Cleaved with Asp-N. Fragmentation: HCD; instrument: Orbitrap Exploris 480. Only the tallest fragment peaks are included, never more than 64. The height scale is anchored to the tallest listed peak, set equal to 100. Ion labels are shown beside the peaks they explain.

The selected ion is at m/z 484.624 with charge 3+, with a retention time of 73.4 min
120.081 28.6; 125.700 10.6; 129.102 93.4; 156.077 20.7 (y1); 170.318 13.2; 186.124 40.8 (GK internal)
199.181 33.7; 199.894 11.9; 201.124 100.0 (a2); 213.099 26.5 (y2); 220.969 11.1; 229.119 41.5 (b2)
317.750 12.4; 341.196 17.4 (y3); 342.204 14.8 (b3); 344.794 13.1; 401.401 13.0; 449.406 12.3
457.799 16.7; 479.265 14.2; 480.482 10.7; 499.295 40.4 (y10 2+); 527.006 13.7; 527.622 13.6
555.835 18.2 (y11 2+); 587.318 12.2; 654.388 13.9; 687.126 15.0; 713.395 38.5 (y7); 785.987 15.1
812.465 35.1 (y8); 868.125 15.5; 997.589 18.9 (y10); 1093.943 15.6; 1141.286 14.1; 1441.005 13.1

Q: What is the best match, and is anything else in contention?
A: DLIIGKVSTALKGH
Confidence: 99%